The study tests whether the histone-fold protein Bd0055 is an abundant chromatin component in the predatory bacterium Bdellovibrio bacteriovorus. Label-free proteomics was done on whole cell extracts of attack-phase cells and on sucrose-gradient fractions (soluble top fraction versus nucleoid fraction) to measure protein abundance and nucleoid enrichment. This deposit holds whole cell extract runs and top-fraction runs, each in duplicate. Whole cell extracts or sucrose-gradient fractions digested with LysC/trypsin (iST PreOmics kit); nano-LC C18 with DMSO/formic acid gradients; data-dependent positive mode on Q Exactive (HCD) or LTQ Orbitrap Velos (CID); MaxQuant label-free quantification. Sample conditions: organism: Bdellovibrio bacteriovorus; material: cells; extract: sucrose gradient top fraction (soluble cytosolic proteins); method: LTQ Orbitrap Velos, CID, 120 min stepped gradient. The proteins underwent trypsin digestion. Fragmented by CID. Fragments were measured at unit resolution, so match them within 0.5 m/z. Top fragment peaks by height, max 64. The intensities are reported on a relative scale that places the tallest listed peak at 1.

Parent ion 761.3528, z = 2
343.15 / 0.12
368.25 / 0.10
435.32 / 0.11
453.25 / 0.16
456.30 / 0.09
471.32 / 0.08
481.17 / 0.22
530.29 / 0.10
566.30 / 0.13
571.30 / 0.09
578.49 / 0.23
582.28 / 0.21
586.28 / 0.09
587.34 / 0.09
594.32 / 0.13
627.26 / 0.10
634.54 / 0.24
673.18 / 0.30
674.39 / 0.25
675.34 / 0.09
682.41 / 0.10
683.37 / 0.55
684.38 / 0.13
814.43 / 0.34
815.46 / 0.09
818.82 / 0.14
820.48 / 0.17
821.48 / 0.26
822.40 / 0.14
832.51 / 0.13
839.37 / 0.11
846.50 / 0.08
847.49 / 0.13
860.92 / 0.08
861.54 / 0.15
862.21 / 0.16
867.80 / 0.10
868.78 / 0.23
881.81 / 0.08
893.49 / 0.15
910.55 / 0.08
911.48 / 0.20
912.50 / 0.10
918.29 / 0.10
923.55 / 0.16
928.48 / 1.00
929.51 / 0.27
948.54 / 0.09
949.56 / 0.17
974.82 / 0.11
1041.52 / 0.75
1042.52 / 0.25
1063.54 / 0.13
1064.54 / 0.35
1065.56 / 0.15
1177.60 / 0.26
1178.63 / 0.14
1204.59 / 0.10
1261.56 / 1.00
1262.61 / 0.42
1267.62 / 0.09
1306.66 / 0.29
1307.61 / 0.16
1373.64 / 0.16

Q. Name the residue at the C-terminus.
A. The residue is lysine (K).

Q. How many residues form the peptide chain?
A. Length: 13 residues.

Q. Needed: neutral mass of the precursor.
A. Neutral mass: 1520.691 Da; formula: (m/z − 1.00728) × 2.

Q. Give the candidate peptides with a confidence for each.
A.
* LM(+15.99)GYINMTFNSSK, 0.90

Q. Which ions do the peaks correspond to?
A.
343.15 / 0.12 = unassigned
368.25 / 0.10 = unassigned
435.32 / 0.11 = y4
453.25 / 0.16 = a4
456.30 / 0.09 = unassigned
471.32 / 0.08 = unassigned
481.17 / 0.22 = b4
530.29 / 0.10 = unassigned
566.30 / 0.13 = a5
571.30 / 0.09 = unassigned
578.49 / 0.23 = unassigned
582.28 / 0.21 = y5
586.28 / 0.09 = unassigned
587.34 / 0.09 = unassigned
594.32 / 0.13 = b5
627.26 / 0.10 = unassigned
634.54 / 0.24 = unassigned
673.18 / 0.30 = unassigned
674.39 / 0.25 = unassigned
675.34 / 0.09 = unassigned
682.41 / 0.10 = unassigned
683.37 / 0.55 = y6
684.38 / 0.13 = y6 iso1
814.43 / 0.34 = y7
815.46 / 0.09 = y7 iso1
818.82 / 0.14 = unassigned
820.48 / 0.17 = unassigned
821.48 / 0.26 = b7-H2O
822.40 / 0.14 = unassigned
832.51 / 0.13 = unassigned
839.37 / 0.11 = b7
846.50 / 0.08 = unassigned
847.49 / 0.13 = unassigned
860.92 / 0.08 = unassigned
861.54 / 0.15 = unassigned
862.21 / 0.16 = unassigned
867.80 / 0.10 = unassigned
868.78 / 0.23 = unassigned
881.81 / 0.08 = unassigned
893.49 / 0.15 = unassigned
910.55 / 0.08 = unassigned
911.48 / 0.20 = unassigned
912.50 / 0.10 = unassigned
918.29 / 0.10 = unassigned
923.55 / 0.16 = unassigned
928.48 / 1.00 = y8
929.51 / 0.27 = y8 iso1
948.54 / 0.09 = unassigned
949.56 / 0.17 = unassigned
974.82 / 0.11 = unassigned
1041.52 / 0.75 = y9
1042.52 / 0.25 = y9 iso1
1063.54 / 0.13 = unassigned
1064.54 / 0.35 = unassigned
1065.56 / 0.15 = unassigned
1177.60 / 0.26 = unassigned
1178.63 / 0.14 = unassigned
1204.59 / 0.10 = y10
1261.56 / 1.00 = y11
1262.61 / 0.42 = y11 iso1
1267.62 / 0.09 = unassigned
1306.66 / 0.29 = unassigned
1307.61 / 0.16 = unassigned
1373.64 / 0.16 = unassigned